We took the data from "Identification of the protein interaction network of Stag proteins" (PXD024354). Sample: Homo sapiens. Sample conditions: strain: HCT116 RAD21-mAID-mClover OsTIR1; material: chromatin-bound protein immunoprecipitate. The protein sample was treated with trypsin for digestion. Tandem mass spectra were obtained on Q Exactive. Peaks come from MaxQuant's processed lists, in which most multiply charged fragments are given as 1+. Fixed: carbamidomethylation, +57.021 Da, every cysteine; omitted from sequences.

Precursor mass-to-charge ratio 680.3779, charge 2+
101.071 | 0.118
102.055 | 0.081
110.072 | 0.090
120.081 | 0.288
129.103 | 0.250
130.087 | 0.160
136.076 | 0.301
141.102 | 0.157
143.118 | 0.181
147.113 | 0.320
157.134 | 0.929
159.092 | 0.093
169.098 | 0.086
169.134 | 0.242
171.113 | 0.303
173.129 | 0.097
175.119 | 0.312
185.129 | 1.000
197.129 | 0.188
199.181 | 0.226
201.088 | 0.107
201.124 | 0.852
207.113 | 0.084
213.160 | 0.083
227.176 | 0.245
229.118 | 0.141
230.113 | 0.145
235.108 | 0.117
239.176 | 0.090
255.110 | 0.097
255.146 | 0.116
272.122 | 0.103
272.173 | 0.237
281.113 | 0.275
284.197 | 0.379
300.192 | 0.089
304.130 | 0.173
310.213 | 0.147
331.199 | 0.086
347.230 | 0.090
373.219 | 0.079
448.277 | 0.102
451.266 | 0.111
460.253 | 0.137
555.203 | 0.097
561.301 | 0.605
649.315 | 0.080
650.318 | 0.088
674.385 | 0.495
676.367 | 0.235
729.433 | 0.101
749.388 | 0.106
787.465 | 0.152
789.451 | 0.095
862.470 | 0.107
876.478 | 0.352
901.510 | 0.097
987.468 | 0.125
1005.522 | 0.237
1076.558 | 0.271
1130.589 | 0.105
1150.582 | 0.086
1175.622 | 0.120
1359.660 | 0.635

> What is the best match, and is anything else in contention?
1. AIVAESLNNTSIK: secure

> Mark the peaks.
  147.113 y1
  347.230 y3
  448.277 y4
  676.367 y6
  789.451 y7
  876.478 y8
  1005.522 y9
  1076.558 y10
  1175.622 y11
  185.129 b2
  284.197 b3
  129.103 y1-H2O
  130.087 y1-NH3
  157.134 a2
  102.055 imm(E)

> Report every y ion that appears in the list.
y1, y3, y4, y6, y7, y8, y9, y10 and y11.

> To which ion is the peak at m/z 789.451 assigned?
At m/z 789.451 the ion is y7, which denotes the last 7 residues (LNNTSIK), charge 1+.

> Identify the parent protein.
Replication factor C subunit 1 (RFC1, P35251), residues 688 to 700.